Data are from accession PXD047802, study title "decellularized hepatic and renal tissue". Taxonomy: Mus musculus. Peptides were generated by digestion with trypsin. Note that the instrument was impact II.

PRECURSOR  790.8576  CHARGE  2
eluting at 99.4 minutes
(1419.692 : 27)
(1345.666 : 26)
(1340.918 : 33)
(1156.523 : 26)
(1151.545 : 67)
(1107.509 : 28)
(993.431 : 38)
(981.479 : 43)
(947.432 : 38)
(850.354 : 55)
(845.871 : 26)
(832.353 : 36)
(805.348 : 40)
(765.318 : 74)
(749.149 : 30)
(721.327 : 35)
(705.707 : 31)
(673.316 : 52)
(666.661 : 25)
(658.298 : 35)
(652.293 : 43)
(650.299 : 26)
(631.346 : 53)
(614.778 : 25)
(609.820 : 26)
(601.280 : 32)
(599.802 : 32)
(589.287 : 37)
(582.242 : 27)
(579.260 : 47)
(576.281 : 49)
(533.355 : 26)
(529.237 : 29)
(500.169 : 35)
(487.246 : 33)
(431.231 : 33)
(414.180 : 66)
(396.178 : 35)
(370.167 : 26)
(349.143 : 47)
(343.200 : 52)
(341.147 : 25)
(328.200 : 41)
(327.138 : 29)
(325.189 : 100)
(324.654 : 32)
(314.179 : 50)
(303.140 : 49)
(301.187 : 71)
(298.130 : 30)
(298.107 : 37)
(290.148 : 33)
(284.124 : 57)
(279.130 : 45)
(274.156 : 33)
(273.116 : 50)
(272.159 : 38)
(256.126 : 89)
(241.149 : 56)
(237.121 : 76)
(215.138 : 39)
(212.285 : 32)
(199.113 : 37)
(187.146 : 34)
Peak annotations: 325.189 b4-H2O; 765.318 y6; 414.180 y3-H2O; 343.200 b4; 303.140 y2; 579.260 y4; 993.431 y8; 650.299 y5
What it could be:
1) AGLTMNDIDAFEFH	strong, 90%
Elemental formula: C70H101N17O23S; Calculated monoisotopic mass: 1579.6977 Da; Mass error: +1.9 ppm; Bond coverage: 6 of 13; Source protein: Trifunctional enzyme subunit beta, mitochondrial (Hadhb, Q99JY0); Location: 367-380; Precursor neutral mass: 1579.701 Da; Specificity: one end was not made by the enzyme; Order not shown by the fragments: A1-T4, M5-N6, D7-I8, F11-E12, F13-H14